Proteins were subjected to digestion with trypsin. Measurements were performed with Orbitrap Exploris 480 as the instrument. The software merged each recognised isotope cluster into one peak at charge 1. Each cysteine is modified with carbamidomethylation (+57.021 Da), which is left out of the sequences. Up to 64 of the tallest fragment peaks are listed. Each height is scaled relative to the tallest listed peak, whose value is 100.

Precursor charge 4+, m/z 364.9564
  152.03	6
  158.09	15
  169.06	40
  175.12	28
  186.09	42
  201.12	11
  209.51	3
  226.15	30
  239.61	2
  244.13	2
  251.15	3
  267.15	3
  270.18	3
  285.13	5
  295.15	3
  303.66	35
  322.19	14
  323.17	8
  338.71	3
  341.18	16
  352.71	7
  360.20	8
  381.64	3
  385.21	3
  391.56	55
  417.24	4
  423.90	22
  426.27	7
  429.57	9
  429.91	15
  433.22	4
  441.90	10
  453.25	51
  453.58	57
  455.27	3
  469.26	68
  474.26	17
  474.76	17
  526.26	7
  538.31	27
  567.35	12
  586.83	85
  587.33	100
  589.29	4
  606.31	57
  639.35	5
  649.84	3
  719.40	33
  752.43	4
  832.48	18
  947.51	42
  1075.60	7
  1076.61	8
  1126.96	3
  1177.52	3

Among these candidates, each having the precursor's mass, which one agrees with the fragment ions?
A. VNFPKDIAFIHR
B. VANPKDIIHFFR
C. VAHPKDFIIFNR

Which one? B, VANPKDIIHFFR. Tally of matched b and y ions: 3 for A, 16 for B and 3 for C.

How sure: 99%
Peak identities: 158.09: y1-17, 175.12: y1, 186.09: int. AN, 226.15: int. PK, 244.13: int. KD, 251.15: int. IH, 285.13: int. HF, 295.15: y4-17(2+), 303.66: y4(2+), 322.19: y2, 341.18: int. PKD, 360.20: y5(2+), 391.56: y9(3+), 417.24: b8-18(2+), 429.57: y10(3+), 453.25: y11(3+), 453.58: y11(3+) M+1, 469.26: y3, 474.26: y7(2+), 474.76: y7(2+) M+1, 538.31: y8(2+), 567.35: int. PKDII, 586.83: y9(2+), 587.33: y9(2+) M+1, 589.29: y4-17, 606.31: y4, 719.40: y5, 832.48: y6, 947.51: y7, 1075.60: y8, 1076.61: y8 M+1